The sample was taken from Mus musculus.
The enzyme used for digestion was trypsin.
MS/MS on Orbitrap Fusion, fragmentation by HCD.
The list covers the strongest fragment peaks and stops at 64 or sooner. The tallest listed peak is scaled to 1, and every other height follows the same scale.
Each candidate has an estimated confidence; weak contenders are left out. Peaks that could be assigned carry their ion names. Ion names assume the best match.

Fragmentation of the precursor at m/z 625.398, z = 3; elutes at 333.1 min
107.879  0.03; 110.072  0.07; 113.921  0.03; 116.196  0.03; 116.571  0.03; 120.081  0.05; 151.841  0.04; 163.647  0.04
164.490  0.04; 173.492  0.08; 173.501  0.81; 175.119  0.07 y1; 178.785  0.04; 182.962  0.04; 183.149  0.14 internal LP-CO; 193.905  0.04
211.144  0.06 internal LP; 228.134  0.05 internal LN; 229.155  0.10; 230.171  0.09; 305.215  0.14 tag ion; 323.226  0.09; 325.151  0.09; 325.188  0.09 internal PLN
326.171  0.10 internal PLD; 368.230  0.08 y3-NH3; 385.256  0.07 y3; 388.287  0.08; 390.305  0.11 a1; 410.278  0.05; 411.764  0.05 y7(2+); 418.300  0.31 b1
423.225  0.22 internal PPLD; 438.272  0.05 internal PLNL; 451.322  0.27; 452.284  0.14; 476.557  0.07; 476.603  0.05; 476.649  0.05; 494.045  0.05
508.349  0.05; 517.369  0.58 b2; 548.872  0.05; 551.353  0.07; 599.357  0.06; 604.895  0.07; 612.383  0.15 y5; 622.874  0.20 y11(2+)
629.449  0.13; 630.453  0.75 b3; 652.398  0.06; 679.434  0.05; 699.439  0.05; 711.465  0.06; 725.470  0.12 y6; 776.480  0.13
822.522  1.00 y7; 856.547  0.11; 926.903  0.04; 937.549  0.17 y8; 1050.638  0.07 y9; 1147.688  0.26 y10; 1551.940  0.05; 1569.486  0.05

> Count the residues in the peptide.
Peptide length = 14 residues.

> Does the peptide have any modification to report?
Reportable modification: yes; a TMTpro tag on the N-terminus.

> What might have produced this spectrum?
(tmtpro)-LVLPPLDPLNLPLR (0.99)

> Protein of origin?
Superkiller complex protein 2 (Skic2, Q6NZR5), residues 7 to 20.

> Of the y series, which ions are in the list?
y1, y3, y5, y6, y7, y8, y9, y10 and y11.

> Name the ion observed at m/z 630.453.
Ion b3 is the peak at m/z 630.453: the first 3 residues (LVL), charge 1+.

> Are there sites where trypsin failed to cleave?
Missed cleavages: none.